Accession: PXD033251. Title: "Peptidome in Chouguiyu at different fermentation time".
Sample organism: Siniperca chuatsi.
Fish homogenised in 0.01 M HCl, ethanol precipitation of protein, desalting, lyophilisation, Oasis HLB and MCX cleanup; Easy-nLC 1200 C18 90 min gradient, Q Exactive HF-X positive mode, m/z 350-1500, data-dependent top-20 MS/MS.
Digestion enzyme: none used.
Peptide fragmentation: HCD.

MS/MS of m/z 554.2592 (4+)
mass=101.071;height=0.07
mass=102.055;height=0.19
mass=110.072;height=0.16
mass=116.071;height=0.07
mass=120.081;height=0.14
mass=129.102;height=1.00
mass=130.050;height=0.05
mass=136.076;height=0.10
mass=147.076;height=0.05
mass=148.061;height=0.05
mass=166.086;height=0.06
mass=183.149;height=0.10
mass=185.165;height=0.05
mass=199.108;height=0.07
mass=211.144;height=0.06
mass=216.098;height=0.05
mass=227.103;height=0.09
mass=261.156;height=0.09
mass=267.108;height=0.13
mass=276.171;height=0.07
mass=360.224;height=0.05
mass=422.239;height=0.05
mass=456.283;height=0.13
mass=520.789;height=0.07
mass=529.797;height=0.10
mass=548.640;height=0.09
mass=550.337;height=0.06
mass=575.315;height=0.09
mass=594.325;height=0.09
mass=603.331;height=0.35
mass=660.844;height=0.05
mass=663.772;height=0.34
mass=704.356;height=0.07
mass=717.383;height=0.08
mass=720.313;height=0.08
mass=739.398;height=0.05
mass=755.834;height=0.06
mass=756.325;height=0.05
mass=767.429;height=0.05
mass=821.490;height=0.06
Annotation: 261.16: y2+, 360.22: y3+, 575.32: y5+, 704.36: y6+, 267.11: b2+, 663.77: b11++, 720.31: b12++, 755.83: b13++, 129.10: y1-H2O+, 101.07: imm. Q, 102.06: imm. E, 110.07: imm. H
Ranking:
1. HEMEEAQERADIAESQVNK [fairly confident]
Elemental formula: C89H144N28O36S | Error: +2.6 ppm | Explained intensity: 51%